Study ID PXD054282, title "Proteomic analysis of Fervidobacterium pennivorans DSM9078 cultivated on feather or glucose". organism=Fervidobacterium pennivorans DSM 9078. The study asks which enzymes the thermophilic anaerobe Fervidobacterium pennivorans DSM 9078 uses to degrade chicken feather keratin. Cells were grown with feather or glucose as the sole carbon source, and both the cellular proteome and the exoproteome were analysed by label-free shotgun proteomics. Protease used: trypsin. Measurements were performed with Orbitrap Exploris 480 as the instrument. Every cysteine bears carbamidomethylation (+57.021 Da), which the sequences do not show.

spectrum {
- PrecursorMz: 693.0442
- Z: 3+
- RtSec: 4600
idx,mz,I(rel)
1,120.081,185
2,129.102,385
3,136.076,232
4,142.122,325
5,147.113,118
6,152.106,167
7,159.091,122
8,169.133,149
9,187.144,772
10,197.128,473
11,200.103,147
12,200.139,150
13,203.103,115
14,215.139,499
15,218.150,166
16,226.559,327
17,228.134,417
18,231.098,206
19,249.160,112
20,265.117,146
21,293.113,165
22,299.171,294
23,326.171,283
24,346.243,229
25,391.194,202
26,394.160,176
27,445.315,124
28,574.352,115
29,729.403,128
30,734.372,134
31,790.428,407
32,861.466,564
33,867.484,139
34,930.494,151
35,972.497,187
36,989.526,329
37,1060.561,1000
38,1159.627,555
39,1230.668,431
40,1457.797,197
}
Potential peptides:
1. LTEYINLAVAQASEEVKAK, 99%
Mass error: +0.2 ppm; Bond coverage: 15 of 18; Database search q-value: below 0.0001; Source protein: Uncharacterized protein (Ferpe_1377, H9UD60); Residues: 138-156; Protein's organism: Fervidobacterium pennivorans
Peak assignments: [(147.113, "y1"), (218.150, "y2"), (346.243, "y3"), (445.315, "y4"), (574.352, "y5"), (790.428, "y7"), (861.466, "y8"), (989.526, "y9"), (1060.561, "y10"), (1159.627, "y11"), (1230.668, "y12"), (1457.797, "y14"), (729.403, "y14^2"), (867.484, "y16^2"), (215.139, "b2"), (734.372, "b6"), (930.494, "b17^2"), (129.102, "y1-H2O"), (200.139, "y2-H2O"), (972.497, "y9-NH3"), (197.128, "b2-H2O"), (326.171, "b3-H2O"), (187.144, "a2"), (200.103, "int AQ"), (203.103, "int TE-CO"), (228.134, "int IN"), (231.098, "int TE"), (265.117, "int EY-CO"), (293.113, "int EY"), (299.171, "int NLA"), (394.160, "int TEY"), (136.076, "imm. Y")]